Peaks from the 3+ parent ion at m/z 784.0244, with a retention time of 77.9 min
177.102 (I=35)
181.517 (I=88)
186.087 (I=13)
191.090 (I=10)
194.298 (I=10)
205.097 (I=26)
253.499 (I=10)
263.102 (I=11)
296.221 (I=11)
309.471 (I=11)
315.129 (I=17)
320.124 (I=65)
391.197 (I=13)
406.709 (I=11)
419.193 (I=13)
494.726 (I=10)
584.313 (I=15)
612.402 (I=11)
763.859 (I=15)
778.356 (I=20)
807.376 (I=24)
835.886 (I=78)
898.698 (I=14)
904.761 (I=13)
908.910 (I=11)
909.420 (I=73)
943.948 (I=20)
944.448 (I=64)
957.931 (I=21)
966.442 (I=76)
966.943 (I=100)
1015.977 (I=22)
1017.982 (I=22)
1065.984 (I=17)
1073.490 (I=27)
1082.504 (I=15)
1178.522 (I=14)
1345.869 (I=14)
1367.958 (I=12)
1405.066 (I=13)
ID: GFDVNFGSEDDIRGAFEEAFK (fairly confident, 90%)
Mods: none
Monoisotopic mass: 2349.0550 Da
Precursor mass error: -1.5 ppm
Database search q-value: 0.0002
Source protein: RRM domain-containing protein (CHLRE_06g275100v5, A0A2K3DNK6)
Protein positions: 350-370
Observed mass: 2349.051 Da
Stretches of unproven order: G1-F2, E9-D11, I12-K21
Ions assigned:
177.10,a2
205.10,b2
263.10,internal FD
320.12,b3
391.20,a4
419.19,b4
584.31,y10(2+)
763.86,y13(2+)
778.36,parent-17(3+)
807.38,y14(2+)
835.89,y15(2+)
909.42,y16(2+)
957.93,y17-17(2+)
966.44,y17(2+)
966.94,y17(2+) iso1
1015.98,y18(2+)
1073.49,y19(2+)

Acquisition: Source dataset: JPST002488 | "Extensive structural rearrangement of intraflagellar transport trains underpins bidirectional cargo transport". The sample was prepared from Chlamydomonas reinhardtii. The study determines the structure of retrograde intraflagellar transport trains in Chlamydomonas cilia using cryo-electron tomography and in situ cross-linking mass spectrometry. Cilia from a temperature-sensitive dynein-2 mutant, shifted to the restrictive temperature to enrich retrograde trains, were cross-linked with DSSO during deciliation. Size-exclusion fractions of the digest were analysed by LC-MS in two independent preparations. The sample: strain: CC-4422 (dhc1b-3, mt+); genotype: dhc1b-3 temperature-sensitive dynein-2 heavy chain mutant; material: cilia; treatment: 34 °C for 10 hours, in situ DSSO cross-linking; medium: Tris-acetate-phosphate (TAP); extract: DSSO cross-linked peptides, size exclusion chromatography fraction; fraction: SEC C4. Digestion: trypsin. The data come from Orbitrap Eclipse.